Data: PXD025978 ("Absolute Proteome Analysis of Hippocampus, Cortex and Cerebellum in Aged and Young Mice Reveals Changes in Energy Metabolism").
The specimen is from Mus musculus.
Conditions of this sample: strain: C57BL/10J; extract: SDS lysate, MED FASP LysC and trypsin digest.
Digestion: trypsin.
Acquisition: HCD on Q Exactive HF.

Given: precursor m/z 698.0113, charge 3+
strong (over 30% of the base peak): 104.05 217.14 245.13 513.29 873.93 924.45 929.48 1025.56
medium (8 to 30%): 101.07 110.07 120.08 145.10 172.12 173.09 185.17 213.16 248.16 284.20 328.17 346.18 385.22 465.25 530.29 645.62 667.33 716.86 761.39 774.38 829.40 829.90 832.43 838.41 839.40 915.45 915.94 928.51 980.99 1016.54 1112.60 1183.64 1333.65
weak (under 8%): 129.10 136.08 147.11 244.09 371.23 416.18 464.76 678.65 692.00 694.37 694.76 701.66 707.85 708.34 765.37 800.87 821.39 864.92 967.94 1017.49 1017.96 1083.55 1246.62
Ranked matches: {"MLTAQDVSYDEARNLHTK": "99%"}
Modifications: none; Monoisotopic mass: 2091.0055 Da; Explained intensity: 59%; Bonds covered: 12 of 17; Protein: Spectrin beta chain (Sptbn2, Q68FG2); Location: 1298-1315; Residues whose order the peaks leave open: D10-L15
Assigned peaks: 217.14 a2+; 924.45 y16++; 104.05 imm M; 245.13 b2+; 873.93 y15++; 774.38 y13++; 838.41 y14++; 829.90 y14-NH3++; 915.94 y16-NH3++; 716.86 y12++; 667.33 y11++; 101.07 imm Q; 110.07 imm H; 915.45 y16-H2O++; 248.16 y2+; 1333.65 y11+; 346.18 b3+; 829.40 y14-H2O++; 145.10 internal TA-CO; 980.99 y17++; 328.17 b3-H2O+; 173.09 internal TA; 385.22 y3+; 864.92 y15-H2O++; 765.37 y13-H2O++; 416.18 internal TAQD; 147.11 y1+; 129.10 y1-H2O+; 136.08 imm Y; 1083.55 y9+; 692.00 precursor-H2O+++; 244.09 internal QD; 1246.62 y10+; 707.85 y12-H2O++; 708.34 y12-NH3++
Further peaks fit a co-eluting peptide: IVASPPSTLPQGTK [z=2] - 213.16 b2+; 284.20 b3+; 371.23 b4+; 530.29 y5+; 928.51 y9+; 1025.56 y10+; 1112.60 y11+; 1183.64 y12+